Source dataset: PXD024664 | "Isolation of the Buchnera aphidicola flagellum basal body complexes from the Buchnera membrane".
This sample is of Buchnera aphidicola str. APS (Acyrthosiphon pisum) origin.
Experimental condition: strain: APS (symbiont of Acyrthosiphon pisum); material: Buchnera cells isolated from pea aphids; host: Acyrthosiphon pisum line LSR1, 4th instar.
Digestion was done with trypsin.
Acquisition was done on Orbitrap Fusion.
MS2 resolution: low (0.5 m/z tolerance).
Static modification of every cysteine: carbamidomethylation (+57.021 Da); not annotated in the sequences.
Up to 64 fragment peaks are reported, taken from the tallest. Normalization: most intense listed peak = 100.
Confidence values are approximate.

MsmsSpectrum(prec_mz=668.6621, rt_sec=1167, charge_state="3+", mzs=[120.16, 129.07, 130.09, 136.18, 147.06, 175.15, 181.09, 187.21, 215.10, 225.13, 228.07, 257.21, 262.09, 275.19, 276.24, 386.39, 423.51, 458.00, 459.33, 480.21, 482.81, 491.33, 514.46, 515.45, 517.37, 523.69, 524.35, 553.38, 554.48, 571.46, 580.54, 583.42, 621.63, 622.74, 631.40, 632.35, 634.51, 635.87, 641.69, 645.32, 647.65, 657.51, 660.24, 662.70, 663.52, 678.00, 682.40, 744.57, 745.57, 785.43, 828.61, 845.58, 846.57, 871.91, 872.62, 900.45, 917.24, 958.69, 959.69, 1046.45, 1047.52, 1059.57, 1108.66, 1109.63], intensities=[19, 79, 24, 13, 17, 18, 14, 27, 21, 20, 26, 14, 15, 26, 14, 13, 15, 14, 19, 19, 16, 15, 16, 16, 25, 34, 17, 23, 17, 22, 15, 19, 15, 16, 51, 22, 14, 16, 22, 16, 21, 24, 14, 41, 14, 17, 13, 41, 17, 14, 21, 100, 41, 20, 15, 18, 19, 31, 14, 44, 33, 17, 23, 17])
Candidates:
1. NM[Oxidation]SHTESNELTLNLEKK: firm
Mods: oxidation on M2
Mass error: +0.7 ppm
Share of listed intensity explained: 53%
Backbone bonds with an ion: 10 of 16
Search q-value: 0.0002
Protein match: Flagellar motor switch protein FliG (fliG, P57176)
Precursor neutral mass: 2002.964 Da
Order taken from the database: N1-M2, H4-N8, L14-E15
Interpreted peaks: 129.07 y1-18, 147.06 y1, 257.21 y2-18, 262.09 b2, 275.19 y2, 423.51 y7^2+, 459.33 b8^2+, 480.21 y8^2+, 517.37 y4, 523.69 b9^2+, 571.46 b10-18^2+, 580.54 b10^2+, 631.40 y5, 632.35 y5 iso1, 662.70 p-18^3+, 744.57 y6, 745.57 y6 iso1, 828.61 y14^2+, 845.58 y7, 846.57 y7 iso1, 871.91 y15^2+, 958.69 y8, 959.69 y8 iso1, 1046.45 b9, 1047.52 b9 iso1